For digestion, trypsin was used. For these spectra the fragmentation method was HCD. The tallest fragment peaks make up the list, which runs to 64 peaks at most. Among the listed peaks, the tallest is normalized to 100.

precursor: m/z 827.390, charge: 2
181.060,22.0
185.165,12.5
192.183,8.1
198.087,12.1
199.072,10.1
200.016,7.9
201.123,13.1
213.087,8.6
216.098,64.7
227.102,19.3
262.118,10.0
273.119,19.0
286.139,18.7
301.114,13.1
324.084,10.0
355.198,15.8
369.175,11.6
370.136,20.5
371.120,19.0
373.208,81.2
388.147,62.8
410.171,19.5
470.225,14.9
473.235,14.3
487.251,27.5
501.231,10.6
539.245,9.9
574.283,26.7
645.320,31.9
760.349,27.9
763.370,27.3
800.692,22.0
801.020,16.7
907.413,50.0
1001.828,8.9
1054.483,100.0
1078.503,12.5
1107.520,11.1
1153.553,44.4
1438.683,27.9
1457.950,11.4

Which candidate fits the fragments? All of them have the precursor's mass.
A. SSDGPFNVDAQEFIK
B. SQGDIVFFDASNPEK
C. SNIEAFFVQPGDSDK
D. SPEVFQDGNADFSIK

B, SQGDIVFFDASNPEK.

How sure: 99%
Fragment matches: 1054.48: y9, 373.21: y3, 216.10: b2, 388.15: b4, 907.41: y8, 1153.55: y10, 645.32: y6, 760.35: y7, 1438.68: y13, 487.25: y4, 574.28: y5, 370.14: b4-H2O, 410.17: internal FFD, 227.10: internal PE, 273.12: b3, 371.12: b4-NH3, 286.14: internal GDI, 355.20: y3-H2O, 470.23: y4-NH3, 473.24: a5, 301.11: internal QGD, 198.09: b2-H2O, 501.23: b5, 199.07: b2-NH3